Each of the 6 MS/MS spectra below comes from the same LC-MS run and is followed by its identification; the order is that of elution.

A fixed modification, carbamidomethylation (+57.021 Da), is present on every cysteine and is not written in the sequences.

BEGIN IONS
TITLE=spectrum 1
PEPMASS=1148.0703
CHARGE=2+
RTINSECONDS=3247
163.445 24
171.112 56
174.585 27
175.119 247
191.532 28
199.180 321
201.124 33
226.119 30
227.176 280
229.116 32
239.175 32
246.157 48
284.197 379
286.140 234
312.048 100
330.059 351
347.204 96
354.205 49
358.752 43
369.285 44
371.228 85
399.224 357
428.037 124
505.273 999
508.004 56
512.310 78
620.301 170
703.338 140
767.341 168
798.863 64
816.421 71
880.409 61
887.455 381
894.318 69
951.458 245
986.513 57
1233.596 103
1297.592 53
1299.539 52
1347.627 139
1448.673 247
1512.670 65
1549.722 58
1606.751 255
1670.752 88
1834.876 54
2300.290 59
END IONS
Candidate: IIGIDLGTTNSCVAIM(+15.99)DGTTAR, 99%
Mods: oxidation on M16 | Theoretical neutral mass: 2294.1246 Da | Cleavages seen: 13 of 21 | Neutral mass: 2294.126 Da
Peak identities:
175.119 y(1)
246.157 y(2)
347.204 y(3)
505.273 y(5)
620.301 y(6)
767.341 y(7)
951.458 y(9)
1297.592 y(12)
1512.670 y(14)
1670.752 y(16)
227.176 b(2)
284.197 b(3)
512.310 b(5)
703.338 y(7)-CH4SO
816.421 y(8)-CH4SO
887.455 y(9)-CH4SO
1233.596 y(12)-CH4SO
1347.627 y(13)-CH4SO
1448.673 y(14)-CH4SO
1549.722 y(15)-CH4SO
798.863 y(15)-NH3(2+)
1606.751 y(16)-CH4SO
199.180 a(2)
171.112 internal IG
286.140 internal GID
399.224 internal IGID

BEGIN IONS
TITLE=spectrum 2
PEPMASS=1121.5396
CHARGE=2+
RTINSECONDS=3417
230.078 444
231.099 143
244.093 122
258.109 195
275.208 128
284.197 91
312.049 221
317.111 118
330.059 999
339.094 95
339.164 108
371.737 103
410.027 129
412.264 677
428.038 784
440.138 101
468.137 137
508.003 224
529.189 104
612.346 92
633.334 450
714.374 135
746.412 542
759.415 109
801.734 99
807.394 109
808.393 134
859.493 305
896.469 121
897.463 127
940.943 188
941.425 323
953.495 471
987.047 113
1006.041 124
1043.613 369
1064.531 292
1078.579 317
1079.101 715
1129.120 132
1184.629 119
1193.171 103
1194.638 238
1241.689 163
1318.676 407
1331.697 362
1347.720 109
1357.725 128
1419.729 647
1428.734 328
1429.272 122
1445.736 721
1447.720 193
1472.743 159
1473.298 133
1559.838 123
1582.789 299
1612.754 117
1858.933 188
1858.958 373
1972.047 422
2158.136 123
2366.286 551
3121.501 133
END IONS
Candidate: LTGDSGEYTCDALIIATGASAR, 90%
Mods: only the fixed ones | Theoretical neutral mass: 2241.0583 Da | Cleavages seen: 7 of 21 | Neutral mass: 2241.065 Da
Peak identities:
633.334 y(7)
746.412 y(8)
859.493 y(9)
1043.613 y(11)
1318.676 y(13)
1419.729 y(14)
1582.789 y(15)

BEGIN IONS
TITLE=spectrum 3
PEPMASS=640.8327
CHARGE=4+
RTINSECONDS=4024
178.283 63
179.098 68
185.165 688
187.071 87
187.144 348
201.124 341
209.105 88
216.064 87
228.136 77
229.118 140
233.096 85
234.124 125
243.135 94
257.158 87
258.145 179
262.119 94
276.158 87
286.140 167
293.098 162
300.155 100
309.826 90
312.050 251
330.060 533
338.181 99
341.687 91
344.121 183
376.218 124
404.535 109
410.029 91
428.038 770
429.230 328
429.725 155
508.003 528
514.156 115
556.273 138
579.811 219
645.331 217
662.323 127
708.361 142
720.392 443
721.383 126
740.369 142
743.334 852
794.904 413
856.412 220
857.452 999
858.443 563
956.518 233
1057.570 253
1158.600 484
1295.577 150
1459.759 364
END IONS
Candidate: VINDNFGIVEGLMTTVHATTATQK, 90%
Mods: none | Theoretical neutral mass: 2559.3003 Da | Cleavages seen: 10 of 23 | Neutral mass: 2559.302 Da
Peak identities:
376.218 y(3)
720.392 y(7)
857.452 y(8)
429.230 y(8)(2+)
956.518 y(9)
1057.570 y(10)
579.811 y(11)(2+)
645.331 y(12)(2+)
1459.759 y(14)
794.904 y(15)(2+)
556.273 b(5)
258.145 y(2)-NH3
721.383 y(14)-H2O(2+)
743.334 b(7)-NH3
856.412 b(8)-NH3
185.165 a(2)
187.071 internal EG
201.124 internal TV
209.105 internal HA
228.136 internal IN
229.118 internal VE
233.096 internal MT
234.124 internal NF-CO
262.119 internal NF
286.140 internal VEG
300.155 internal EGL
338.181 internal TVH
344.121 internal NDN

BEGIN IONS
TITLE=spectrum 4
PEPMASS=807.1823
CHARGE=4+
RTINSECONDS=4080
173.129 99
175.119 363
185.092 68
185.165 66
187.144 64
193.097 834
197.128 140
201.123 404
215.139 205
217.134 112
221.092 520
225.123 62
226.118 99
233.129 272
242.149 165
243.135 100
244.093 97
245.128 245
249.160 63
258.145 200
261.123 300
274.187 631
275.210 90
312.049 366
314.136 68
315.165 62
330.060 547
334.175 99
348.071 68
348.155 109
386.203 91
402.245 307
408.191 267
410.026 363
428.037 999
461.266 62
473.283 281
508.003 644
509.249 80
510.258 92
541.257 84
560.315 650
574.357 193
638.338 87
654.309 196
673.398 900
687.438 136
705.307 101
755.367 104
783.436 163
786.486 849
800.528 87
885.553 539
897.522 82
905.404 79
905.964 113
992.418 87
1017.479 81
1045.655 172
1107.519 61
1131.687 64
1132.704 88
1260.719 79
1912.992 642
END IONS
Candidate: GYLSPYFINKPDTGAVELESPFILLADKK, 90%
Mods: none | Theoretical neutral mass: 3224.7009 Da | Cleavages seen: 9 of 28 | Neutral mass: 3224.700 Da
Peak identities:
275.210 y(2)
461.266 y(4)
574.357 y(5)
687.438 y(6)
800.528 y(7)
1131.687 y(10)
1260.719 y(11)
221.092 b(2)
334.175 b(3)
193.097 a(2)

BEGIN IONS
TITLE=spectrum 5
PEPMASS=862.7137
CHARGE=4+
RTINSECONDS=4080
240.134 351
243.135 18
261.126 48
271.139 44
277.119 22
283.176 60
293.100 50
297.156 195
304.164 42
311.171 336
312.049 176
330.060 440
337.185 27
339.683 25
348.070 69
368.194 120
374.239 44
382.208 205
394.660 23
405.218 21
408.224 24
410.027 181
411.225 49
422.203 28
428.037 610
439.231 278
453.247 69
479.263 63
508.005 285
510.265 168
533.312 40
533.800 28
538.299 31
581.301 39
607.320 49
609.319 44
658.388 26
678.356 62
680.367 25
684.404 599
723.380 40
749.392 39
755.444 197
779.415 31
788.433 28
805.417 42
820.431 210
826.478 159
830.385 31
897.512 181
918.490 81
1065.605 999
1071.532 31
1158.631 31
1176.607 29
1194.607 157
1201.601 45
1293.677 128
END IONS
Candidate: VSTGSLIM(+15.99)IFEVAGAAPAAAPAQAAAPAAAAPAAAAGVK, 90%
Mods: oxidation on M8 | Theoretical neutral mass: 3446.8232 Da | Cleavages seen: 11 of 38 | Neutral mass: 3446.826 Da
Peak identities:
374.239 y(4)
684.404 y(8)
755.444 y(9)
826.478 y(10)
897.512 y(11)
1065.605 y(13)
533.312 y(13)(2+)
658.388 b(7)
805.417 b(8)
918.490 b(9)
1194.607 b(11)
1293.677 b(12)
779.415 y(19)-NH3(2+)
1176.607 b(11)-H2O
240.134 internal AAP
271.139 internal AQA
297.156 internal PAQ
311.171 internal AAPA
368.194 internal APAQ
382.208 internal PAAAA
408.224 internal PAAAP
439.231 internal PAQAA
479.263 internal PAAAPA
510.265 internal PAQAAA

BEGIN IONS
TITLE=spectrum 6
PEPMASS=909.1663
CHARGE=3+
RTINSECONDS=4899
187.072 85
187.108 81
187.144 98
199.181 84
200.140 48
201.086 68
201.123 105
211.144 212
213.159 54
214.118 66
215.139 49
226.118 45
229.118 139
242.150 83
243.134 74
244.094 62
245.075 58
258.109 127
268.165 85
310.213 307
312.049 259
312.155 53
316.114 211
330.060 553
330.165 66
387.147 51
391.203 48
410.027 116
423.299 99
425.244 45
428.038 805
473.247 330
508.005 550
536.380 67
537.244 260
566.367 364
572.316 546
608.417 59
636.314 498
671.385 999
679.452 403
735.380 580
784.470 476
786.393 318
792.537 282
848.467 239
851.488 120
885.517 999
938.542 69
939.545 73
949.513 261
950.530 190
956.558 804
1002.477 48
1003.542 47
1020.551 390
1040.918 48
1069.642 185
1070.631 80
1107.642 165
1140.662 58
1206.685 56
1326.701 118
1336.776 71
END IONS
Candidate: AGKPLVIIAEDVEGEALATLVVNTM(+15.99)R, 90%
Mods: oxidation on M25 | Theoretical neutral mass: 2724.4732 Da | Cleavages seen: 10 of 25 | Neutral mass: 2724.477 Da
Peak identities:
537.244 y(4)
636.314 y(5)
735.380 y(6)
848.467 y(7)
949.513 y(8)
1020.551 y(9)
566.367 b(6)
679.452 b(7)
792.537 b(8)
1107.642 b(11)
473.247 y(4)-CH4SO
572.316 y(5)-CH4SO
671.385 y(6)-CH4SO
784.470 y(7)-CH4SO
885.517 y(8)-CH4SO
956.558 y(9)-CH4SO
1069.642 y(10)-CH4SO
258.109 internal GEA
310.213 internal PLV
316.114 internal AED
423.299 internal PLVI
536.380 internal PLVII

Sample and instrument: Digestion was done with trypsin.